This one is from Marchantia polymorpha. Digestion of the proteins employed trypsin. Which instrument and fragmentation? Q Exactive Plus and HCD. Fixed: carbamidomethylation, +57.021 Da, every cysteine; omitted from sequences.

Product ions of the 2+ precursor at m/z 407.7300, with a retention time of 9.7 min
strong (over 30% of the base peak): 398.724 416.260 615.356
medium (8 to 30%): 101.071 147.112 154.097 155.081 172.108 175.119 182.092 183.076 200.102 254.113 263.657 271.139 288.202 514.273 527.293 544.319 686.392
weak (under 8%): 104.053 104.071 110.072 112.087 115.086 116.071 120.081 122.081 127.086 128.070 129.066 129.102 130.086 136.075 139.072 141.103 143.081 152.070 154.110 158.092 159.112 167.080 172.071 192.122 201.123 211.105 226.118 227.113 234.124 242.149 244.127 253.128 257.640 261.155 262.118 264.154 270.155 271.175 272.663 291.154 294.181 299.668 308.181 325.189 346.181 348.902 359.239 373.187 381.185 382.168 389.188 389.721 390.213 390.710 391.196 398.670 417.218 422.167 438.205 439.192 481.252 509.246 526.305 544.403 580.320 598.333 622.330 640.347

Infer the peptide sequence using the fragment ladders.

The precursor m/z of 407.7300 at charge 2+ translates to a neutral mass of 813.445 Da.

y-ion series, C-terminus onward, starting at 19.018 (water plus a proton):
y1 175.119: +156.101 = R
y2 288.202: +113.083 = L/I
y3 359.239: +71.037 = A
y4 416.260: +57.021 = G
y5 544.319: +128.059 = Q
y6 615.356: +71.037 = A
y7 686.392: +71.036 = A
Taking the last y ion from MH+ leaves 128.06 = Q

Start at 1.007 (a proton) and follow the b series from the N-terminus:
b2 200.102: +199.095 = a mass that would fit A + Q
b3 271.139: +71.037 = A

The peptide that matches is QAAQGALR, with a calculated mass of 813.446 Da. These steps cannot tell L from I.

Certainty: 0.99
Marked peaks: 398.724 [prec-H2O²⁺], 416.260 [y4], 615.356 [y6], 527.293 [y5-NH3], 544.319 [y5], 175.119 [y1], 182.092 [b2-H2O], 200.102 [b2], 172.108 [a2], 101.071 [a1], 686.392 [y7], 271.139 [b3], 183.076 [b2-NH3], 254.113 [b3-NH3], 288.202 [y2], 359.239 [y3], 299.668 [y6-NH3²⁺], 253.128 [b3-H2O], 509.246 [b6-H2O], 271.175 [y2-NH3], 143.081 [int. AA], 158.092 [y1-NH3], 598.333 [y6-NH3], 381.185 [b4-H2O], 439.192 [b5-NH3], 272.663 [y5²⁺], 112.087 [immonium R-NH3], 129.066 [int. GA], 115.086 [int. AA-CO], 622.330 [b7-H2O], 382.168 [b4-NH3], 438.205 [b5-H2O], 242.149 [int. GAL], 308.181 [y6²⁺]